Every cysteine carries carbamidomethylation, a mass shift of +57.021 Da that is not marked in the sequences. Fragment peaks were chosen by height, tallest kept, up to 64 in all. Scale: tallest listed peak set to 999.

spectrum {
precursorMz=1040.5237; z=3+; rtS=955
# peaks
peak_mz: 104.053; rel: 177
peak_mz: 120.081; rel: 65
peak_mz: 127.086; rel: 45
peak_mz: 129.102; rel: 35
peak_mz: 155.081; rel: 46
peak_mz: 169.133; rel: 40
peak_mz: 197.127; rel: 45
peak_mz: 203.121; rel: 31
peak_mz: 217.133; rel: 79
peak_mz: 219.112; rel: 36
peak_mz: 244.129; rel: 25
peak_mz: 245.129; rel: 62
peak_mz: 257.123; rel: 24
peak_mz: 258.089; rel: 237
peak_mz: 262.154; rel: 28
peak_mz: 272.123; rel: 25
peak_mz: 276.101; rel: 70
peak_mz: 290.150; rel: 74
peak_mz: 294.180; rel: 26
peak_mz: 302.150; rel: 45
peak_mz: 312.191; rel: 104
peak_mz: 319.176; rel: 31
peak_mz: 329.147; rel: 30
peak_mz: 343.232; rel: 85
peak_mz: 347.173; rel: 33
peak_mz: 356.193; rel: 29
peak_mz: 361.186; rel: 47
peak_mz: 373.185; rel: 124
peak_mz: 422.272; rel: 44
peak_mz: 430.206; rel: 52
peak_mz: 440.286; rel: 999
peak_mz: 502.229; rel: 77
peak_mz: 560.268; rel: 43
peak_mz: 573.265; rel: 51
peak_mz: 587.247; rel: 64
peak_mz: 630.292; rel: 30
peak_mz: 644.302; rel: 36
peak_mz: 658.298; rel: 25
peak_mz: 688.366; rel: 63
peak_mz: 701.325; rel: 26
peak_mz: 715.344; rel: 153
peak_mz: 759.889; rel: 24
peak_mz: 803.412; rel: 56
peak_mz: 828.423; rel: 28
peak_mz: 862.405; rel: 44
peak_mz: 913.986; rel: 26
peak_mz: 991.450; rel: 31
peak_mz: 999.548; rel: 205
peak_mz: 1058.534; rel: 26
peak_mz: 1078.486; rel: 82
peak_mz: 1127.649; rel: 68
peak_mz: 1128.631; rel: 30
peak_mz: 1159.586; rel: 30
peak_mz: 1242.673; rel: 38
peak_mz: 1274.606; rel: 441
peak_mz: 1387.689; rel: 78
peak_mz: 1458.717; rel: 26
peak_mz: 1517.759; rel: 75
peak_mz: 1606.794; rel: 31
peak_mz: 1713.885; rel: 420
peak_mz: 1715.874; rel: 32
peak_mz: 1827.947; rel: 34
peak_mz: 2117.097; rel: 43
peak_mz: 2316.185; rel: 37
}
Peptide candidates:
#1 GSMVGPFQEAAFALPVSGMDKPVFTDPPVK 90%
PTMs: none
Molecular formula: C143H219N33O41S2
Matched intensity: 78%
Bonds covered: 10 of 29
Stretches of unproven order: G1-M3, V4-Q8, E9-A13, P15-V16, S17-M19, P22-D26, P28-K30
Fragment annotation: imm(M) (104.05), imm(F) (120.08), GP-28 internal (127.09), y1-18 (129.10), GP internal (155.08), PV-28 internal (169.13), PV internal (197.13), PF-28 internal (217.13), AF internal (219.11), DK internal (244.13), PF internal (245.13), b3-18 (258.09), EAA internal (272.12), b3 (276.10), AAF internal (290.15), PPV internal (294.18), GPF internal (302.15), QEA internal (329.15), y3 (343.23), AAFA internal (361.19), PFQ internal (373.19), y4-18 (422.27), GPFQ internal (430.21), y4 (440.29), PFQE internal (502.23), PVFTD internal (560.27), PFQEA internal (573.27), PVSGMD internal (587.25), PFQEAA internal (644.30), b7-18 (658.30), y17^2 (913.99), y9 (999.55), y10 (1127.65), y11 (1242.67), b25-17^2 (1274.61), y14 (1517.76), y16 (1713.89), y22 (2316.19)

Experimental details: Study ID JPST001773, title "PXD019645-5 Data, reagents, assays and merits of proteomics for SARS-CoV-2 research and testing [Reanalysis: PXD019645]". Protease: trypsin. Which instrument? Orbitrap Fusion Lumos.